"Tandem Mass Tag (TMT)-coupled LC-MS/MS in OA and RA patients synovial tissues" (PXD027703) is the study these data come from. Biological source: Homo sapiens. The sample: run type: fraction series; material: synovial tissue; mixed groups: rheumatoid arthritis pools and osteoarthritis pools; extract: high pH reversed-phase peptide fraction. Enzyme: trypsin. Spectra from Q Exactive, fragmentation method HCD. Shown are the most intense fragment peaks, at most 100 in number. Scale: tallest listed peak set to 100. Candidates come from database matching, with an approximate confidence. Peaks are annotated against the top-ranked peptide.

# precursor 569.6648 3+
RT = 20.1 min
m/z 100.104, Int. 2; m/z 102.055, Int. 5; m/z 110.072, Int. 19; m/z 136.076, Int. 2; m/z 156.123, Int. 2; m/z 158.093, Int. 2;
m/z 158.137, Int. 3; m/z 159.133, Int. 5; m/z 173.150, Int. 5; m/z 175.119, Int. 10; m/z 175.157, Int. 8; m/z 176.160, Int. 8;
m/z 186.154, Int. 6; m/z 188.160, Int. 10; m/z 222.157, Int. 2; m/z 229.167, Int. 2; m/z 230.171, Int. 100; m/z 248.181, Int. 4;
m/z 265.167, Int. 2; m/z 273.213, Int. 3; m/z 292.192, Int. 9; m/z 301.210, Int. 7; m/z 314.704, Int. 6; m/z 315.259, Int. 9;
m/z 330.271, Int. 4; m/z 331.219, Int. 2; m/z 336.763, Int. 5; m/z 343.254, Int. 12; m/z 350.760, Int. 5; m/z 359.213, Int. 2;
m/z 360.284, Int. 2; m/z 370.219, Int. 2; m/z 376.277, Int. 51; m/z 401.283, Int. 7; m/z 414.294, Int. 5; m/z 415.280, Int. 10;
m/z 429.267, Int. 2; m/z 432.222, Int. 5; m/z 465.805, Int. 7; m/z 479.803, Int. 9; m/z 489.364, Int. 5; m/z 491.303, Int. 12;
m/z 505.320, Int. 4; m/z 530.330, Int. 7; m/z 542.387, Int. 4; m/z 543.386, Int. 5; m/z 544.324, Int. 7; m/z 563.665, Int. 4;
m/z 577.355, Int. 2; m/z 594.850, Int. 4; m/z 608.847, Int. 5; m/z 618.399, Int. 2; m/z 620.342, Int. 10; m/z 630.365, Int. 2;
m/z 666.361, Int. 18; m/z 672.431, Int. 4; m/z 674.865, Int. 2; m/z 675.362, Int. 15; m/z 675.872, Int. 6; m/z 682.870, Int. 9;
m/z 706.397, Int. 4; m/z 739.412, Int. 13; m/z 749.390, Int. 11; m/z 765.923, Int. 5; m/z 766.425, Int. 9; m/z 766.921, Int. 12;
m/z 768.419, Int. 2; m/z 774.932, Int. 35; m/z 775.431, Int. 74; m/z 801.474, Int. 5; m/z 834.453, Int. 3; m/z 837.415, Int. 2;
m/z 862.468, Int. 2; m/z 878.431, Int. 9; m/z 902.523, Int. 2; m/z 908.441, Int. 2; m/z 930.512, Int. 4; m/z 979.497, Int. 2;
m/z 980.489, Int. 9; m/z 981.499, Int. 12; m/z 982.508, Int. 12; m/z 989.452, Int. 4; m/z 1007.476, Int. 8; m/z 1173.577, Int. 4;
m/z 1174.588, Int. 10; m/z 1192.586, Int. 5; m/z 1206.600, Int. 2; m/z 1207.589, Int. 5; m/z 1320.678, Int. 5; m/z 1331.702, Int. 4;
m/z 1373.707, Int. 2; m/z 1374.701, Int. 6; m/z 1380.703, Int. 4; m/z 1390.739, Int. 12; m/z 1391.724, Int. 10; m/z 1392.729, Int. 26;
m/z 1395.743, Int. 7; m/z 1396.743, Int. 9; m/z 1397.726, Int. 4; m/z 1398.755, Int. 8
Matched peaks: 376.277: y1 +K(+229.16), 491.303: y2 +D, 620.342: y3 +E, 749.390: y4 +E, 878.431: y5 +E, 1007.476: y6 +E, 682.870: y7^2+ +K(+229.16), 343.254: b1 +(+229.16)-L, 350.760: b2^2+ +K(+229.16), 415.280: b3^2+ +E, 479.803: b4^2+ +E, 544.324: b5^2+ +E, 608.847: b6^2+ +E, 1331.702: b7 +D, 666.361: b7^2+, 315.259: a1, 563.665: precursor-H2O^3+, 102.055: immonium E, 230.171: whole tag
Assignment: (+229.16)-LK(+229.16)EEEEDK(+229.16) (prob. 0.99)
Molecular formula: C66[13C]12H130N13[15N]3O25
Error: +1.1 ppm
Share of listed intensity explained: 36%
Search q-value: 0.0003
Source protein: Calreticulin (CALR, P27797)
Residues: 367-374
Order taken from the database: none
Probable co-eluting peptide: (+229.16)-ALYEAGER (2+, m/z 569.31): 175.119: y1, 414.294: b2, 432.222: y4, 577.355: b3, 706.397: b4, 834.453: b6, 837.415: y7